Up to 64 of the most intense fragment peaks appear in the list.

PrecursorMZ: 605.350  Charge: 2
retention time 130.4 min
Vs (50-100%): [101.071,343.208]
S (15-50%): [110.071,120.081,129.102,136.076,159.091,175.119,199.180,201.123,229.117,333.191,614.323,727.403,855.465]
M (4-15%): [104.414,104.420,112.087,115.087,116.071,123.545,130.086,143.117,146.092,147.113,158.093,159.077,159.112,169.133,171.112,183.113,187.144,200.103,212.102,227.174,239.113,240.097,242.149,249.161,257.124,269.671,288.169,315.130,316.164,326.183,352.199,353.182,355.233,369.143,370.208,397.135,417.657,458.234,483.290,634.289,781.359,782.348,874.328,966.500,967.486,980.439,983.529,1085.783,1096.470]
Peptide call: LLQQLGVDPAR (99%)
Mods: none
Formula: C53H92N16O16
Intensity explained: 43%
Cleavages seen: 7 of 10
Neutral mass: 1208.685 Da
Fragment assignments: 101.07 -> Imm-Q, 112.09 -> Imm-R-NH3, 158.09 -> y1-NH3, 175.12 -> y1, 199.18 -> a2, 227.17 -> b2, 326.18 -> y3-NH3, 343.21 -> y3, 355.23 -> b3, 370.21 -> int(LQQ), 458.23 -> y4, 483.29 -> b4, 614.32 -> y6, 727.40 -> y7, 855.47 -> y8, 966.50 -> y9-NH3, 983.53 -> y9

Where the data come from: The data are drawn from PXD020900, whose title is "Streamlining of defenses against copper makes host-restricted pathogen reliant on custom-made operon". The sample analysed here came from Bordetella bronchiseptica. Sample conditions: material: cells; medium: Stainer-Scholte medium. The proteins were cleaved with trypsin. Acquired on Q Exactive.